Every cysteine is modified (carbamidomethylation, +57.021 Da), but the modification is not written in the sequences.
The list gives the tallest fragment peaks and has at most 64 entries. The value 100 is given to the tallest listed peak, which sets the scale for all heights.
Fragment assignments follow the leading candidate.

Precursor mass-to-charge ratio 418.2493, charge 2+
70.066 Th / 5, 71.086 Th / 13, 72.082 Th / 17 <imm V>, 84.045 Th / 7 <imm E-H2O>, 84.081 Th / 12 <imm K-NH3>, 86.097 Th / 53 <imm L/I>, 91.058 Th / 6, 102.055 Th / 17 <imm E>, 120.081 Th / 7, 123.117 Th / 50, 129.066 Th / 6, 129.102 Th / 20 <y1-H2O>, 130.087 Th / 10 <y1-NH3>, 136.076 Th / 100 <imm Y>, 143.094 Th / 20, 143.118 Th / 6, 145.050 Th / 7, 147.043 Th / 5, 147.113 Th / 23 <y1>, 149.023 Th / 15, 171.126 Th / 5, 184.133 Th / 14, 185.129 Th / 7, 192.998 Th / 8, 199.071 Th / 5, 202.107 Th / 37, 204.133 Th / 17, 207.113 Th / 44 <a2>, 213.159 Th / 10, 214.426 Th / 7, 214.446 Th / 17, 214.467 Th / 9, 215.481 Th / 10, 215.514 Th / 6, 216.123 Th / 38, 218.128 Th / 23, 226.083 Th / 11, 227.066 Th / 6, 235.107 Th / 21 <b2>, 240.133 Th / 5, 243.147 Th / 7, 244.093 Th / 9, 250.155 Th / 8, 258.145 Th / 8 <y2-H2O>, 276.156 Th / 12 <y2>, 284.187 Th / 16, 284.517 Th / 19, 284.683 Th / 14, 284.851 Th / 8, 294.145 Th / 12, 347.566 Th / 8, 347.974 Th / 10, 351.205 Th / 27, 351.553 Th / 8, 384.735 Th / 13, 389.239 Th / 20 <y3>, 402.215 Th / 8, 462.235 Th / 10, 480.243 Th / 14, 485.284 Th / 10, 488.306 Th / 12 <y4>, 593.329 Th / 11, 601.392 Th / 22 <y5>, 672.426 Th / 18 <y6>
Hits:
1) YALVLEK (99%)
PTMs: none
Molecular formula: C40H66N8O11
Theoretical neutral mass: 834.4851 Da
Mass error: -1.3 ppm
Share of listed intensity explained: 41%
Backbone bonds with an ion: 6 of 6
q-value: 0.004
From protein: Chromatin structure-remodeling complex subunit RSC2 (RSC2, Q06488)
Residues: 105-111
Taxon: Saccharomyces cerevisiae
Neutral mass: 834.484 Da
Order taken from the database: none

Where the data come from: Source organism: Saccharomyces cerevisiae. Study of how the Cdc5 kinase phosphorylates the nuclease Exo1 during meiotic recombination in budding yeast. TAP-tagged Exo1 was pulled down from synchronous ndt80-deleted meiotic cells after induction of CDC5, and the gel band was analysed to map phosphorylated residues. Protein digestion was performed with trypsin. Run on Q Exactive HF-X, fragmented with HCD.